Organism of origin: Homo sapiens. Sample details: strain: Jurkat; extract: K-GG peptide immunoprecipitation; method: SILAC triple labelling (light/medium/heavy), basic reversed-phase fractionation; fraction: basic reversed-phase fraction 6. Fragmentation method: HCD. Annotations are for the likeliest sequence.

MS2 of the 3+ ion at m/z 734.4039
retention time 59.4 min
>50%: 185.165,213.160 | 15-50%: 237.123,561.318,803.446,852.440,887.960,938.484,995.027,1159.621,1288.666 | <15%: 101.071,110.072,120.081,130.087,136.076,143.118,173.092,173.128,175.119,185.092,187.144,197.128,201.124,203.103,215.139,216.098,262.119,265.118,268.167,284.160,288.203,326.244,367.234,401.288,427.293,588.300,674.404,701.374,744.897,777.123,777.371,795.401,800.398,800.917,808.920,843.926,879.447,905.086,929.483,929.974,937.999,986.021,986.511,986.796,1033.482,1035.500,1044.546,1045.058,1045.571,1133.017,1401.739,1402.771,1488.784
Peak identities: 1045.571 y8, 1159.621 y9, 1288.666 y10, 1401.739 y11, 701.374 y11 2+, 1488.784 y12, 744.897 y12 2+, 808.920 y13 2+, 852.440 y14 2+, 887.960 y15 2+, 938.484 y16 2+, 995.027 y17 2+, 1044.546 y18 2+, 213.160 b2, 326.244 b3, 427.293 b4, 843.926 b15 2+, 800.398 y13-NH3 2+, 879.447 y15-NH3 2+, 929.483 y16-H2O 2+, 929.974 y16-NH3 2+, 986.021 y17-H2O 2+, 986.511 y17-NH3 2+, 185.165 a2, 173.092 internal TA, 173.128 internal SL-CO, 187.144 internal IT-CO, 197.128 internal IT-H2O, 201.124 internal SL, 215.139 internal IT, 216.098 internal SQ, 101.071 Q immonium
Sequence: LVITASQSLENKELC[+57.0215]ILRN (0.99)
Modifications: carbamidomethylation on C15
Formula: C94H165N27O31S
Calculated monoisotopic mass: 2200.1886 Da
Precursor error: +0.6 ppm
Backbone bonds with an ion: 12 of 18
Source protein: DNA replication ATP-dependent helicase/nuclease DNA2 (DNA2, P51530)
Residues: 66-84
Taxon: Homo sapiens
Measured neutral mass: 2200.190 Da
Stretches of unproven order: K12-C15, I16-N19